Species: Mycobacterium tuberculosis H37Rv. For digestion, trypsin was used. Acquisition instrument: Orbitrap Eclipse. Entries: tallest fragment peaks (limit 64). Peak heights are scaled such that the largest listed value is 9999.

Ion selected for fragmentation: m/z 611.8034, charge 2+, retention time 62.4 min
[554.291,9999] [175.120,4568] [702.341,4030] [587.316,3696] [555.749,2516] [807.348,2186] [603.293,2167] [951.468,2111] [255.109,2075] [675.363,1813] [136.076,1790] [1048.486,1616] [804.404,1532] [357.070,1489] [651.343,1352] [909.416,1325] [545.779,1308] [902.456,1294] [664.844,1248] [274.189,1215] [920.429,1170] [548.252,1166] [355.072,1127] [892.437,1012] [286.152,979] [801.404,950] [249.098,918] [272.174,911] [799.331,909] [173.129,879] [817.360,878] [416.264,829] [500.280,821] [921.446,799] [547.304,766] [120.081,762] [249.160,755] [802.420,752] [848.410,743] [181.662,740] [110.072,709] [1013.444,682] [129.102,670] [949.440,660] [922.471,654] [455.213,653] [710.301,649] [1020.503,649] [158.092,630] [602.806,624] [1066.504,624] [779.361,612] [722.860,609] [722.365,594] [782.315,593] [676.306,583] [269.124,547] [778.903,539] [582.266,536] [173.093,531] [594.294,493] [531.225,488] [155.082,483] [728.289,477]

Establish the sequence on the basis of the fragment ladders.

The neutral mass calculated from the precursor m/z 611.8034 and charge 2+ is 1221.592 Da.

From a start of water plus a proton (19.018), the y ions read from the C-terminal end:
y1 175.120: +156.102 = R
y3 416.264: +241.144 = a gap (could be L/I + Q, in either order)
y4 547.304: +131.040 = M
y5 675.363: +128.059 = Q
y6 804.404: +129.041 = E
y7 951.468: +147.064 = F
MH+ - last y ion: 271.13 = a gap (could be D + R, in either order)

b series from the N-terminal end, starting value H+ (1.007):
b(n) 548.252: +547.245 = unidentified residues
b(n) 676.306: +128.054 = Q
b(n) 807.348: +131.042 = M
b(n) 920.429: +113.081 = L/I
b(n) 1048.486: +128.057 = Q
From the final b ion to the whole peptide (MH+ minus water): 156.10 = R

Together the steps give (271.13 Da)FEQMLQR, with each open stretch written as its mass. Any L could be I.

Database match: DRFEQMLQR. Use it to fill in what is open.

- DR: calculated 271.128, observed 271.13
The whole peptide comes to 1221.592 Da, against 1221.592 measured.

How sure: 0.99
Peak identities: 175.120 = y1+ | 416.264 = y3+ | 547.304 = y4+ | 675.363 = y5+ | 804.404 = y6+ | 951.468 = y7+ | 554.291 = y8++ | 548.252 = b4+ | 676.306 = b5+ | 807.348 = b6+ | 920.429 = b7+ | 1048.486 = b8+ | 158.092 = y1-NH3+ | 286.152 = y2-NH3+ | 545.779 = y8-NH3++ | 255.109 = b2-NH3+ | 531.225 = b4-NH3+ | 892.437 = a7+ | 602.806 = p-H2O++ | 603.293 = p-NH3++ | 120.081 = imm F